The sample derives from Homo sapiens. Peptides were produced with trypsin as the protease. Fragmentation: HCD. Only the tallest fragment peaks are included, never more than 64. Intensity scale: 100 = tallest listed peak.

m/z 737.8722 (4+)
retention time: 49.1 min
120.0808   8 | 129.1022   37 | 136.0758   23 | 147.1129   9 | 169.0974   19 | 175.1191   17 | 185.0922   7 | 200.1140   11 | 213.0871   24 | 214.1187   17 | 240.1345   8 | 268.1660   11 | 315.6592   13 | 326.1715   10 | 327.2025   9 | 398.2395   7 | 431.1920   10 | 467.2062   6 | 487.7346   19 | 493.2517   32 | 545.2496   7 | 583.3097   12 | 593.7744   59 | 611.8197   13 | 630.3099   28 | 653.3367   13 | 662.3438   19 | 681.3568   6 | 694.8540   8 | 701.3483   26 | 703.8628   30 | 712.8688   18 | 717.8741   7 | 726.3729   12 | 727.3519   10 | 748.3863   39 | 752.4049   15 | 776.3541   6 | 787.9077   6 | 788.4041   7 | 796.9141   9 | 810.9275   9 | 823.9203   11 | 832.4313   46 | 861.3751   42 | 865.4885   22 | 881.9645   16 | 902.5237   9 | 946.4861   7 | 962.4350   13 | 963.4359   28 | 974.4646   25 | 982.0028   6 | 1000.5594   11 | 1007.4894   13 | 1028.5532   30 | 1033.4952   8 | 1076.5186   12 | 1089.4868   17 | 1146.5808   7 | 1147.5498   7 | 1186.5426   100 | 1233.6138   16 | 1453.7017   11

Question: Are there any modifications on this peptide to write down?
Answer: Yes, it bears carbamylation on the N-terminus and carbamidomethylation on C20.

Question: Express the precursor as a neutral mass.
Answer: 2947.460 Da, found by subtracting 1.00728 from the m/z and multiplying the difference by 4.

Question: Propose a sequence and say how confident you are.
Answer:
  [Carbamyl]-RPVEQVLYHGTTAPAVPDIC[Carbamidomethyl]AHGFNR (confident)

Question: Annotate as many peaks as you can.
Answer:
| m/z | ion |
|---|---|
| 120.0808 | imm F |
| 136.0758 | imm Y |
| 169.0974 | internal AP |
| 175.1191 | y1 |
| 185.0922 | internal PD-CO |
| 200.1140 | b1 |
| 213.0871 | internal PD |
| 240.1345 | internal APA |
| 268.1660 | internal PAV |
| 315.6592 | y5++ |
| 326.1715 | internal PVE |
| 431.1920 | y7++ |
| 487.7346 | y8++ |
| 493.2517 | y4 |
| 545.2496 | y9++ |
| 583.3097 | b9++ |
| 593.7744 | y10++ |
| 611.8197 | b10++ |
| 630.3099 | y5 |
| 653.3367 | b5 |
| 662.3438 | b11++ |
| 701.3483 | y6 |
| 703.8628 | b12-H2O++ |
| 712.8688 | b12++ |
| 727.3519 | y13++ |
| 748.3863 | b13++ |
| 752.4049 | b6 |
| 787.9077 | b14-H2O++ |
| 788.4041 | b14-NH3++ |
| 796.9141 | b14++ |
| 823.9203 | b15-NH3++ |
| 832.4313 | b15++ |
| 861.3751 | y7 |
| 865.4885 | b7 |
| 881.9645 | b16++ |
| 974.4646 | y8 |
| 1000.5594 | a8 |
| 1028.5532 | b8 |
| 1033.4952 | y19-H2O++ |
| 1089.4868 | y9 |
| 1186.5426 | y10 |
| 1453.7017 | y13 |

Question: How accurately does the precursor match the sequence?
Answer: Theoretical m/z 737.8701; mass error +2.9 ppm.

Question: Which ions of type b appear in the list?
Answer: b1, b5, b6, b7, b8, b9, b10, b11, b12, b13, b14, b15 and b16.

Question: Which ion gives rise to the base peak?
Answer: Peak m/z 1186.5426 -> y10: the last 10 residues (PDICAHGFNR), charge 1+.

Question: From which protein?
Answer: Protein mono-ADP-ribosyltransferase PARP10 (PARP10, Q53GL7), residues 879 to 904.